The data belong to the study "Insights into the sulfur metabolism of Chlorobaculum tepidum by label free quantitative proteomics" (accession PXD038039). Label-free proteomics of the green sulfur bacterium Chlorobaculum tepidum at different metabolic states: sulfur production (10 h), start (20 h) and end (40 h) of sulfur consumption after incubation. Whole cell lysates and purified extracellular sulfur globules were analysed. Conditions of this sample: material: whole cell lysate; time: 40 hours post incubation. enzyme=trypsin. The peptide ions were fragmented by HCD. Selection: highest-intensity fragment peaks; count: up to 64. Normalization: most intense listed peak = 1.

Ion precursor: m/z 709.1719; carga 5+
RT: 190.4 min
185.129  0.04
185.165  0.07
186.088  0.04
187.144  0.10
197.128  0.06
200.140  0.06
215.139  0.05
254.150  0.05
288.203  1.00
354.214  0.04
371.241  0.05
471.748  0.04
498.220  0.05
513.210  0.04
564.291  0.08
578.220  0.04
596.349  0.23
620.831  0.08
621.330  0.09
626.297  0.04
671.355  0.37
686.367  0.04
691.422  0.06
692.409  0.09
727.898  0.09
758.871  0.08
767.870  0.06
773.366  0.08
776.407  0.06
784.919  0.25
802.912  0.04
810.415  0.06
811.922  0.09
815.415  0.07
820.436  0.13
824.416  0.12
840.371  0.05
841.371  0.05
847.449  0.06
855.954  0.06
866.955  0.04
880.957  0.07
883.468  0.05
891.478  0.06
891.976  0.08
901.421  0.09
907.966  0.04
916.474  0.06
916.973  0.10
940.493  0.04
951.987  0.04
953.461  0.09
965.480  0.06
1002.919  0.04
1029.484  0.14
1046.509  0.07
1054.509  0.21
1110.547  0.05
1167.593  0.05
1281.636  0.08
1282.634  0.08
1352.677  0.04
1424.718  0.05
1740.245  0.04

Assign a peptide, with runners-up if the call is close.
1) M[+15.9949]LDHLFQQKFETLLAAANITINGNRPWDIR (99%)

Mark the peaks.
185.129 [internal LA], 186.088 [internal AN], 187.144 [internal TL-CO], 197.128 [b2-CH4SO], 215.139 [internal TL], 288.203 [y2], 513.210 [b4], 564.291 [y9^2], 620.831 [y10^2], 621.330 [y10^2 isotope], 626.297 [b5], 671.355 [y11^2], 686.367 [y5], 727.898 [y12^2], 758.871 [b12-H2O^2], 767.870 [b12^2], 773.366 [b6], 776.407 [y13-NH3^2], 784.919 [y13^2], 811.922 [y14-NH3^2], 815.415 [b13-H2O^2], 820.436 [y14^2], 824.416 [b13^2], 847.449 [y15-NH3^2], 855.954 [y15^2], 880.957 [b14^2], 891.478 [y16^2], 891.976 [y16^2 isotope], 901.421 [b7], 907.966 [b15-NH3^2], 916.474 [b15^2], 916.973 [b15^2 isotope], 951.987 [b16^2], 965.480 [b8-CH4SO], 1029.484 [b8], 1110.547 [y9-NH3]

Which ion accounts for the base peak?
The signal at m/z 288.203 corresponds to y2, namely the last 2 residues (IR), charge 1+.

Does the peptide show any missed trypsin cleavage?
1 in total, after K9.

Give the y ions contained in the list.
y2, y5, y9, y10, y11, y12, y13, y14, y15 and y16.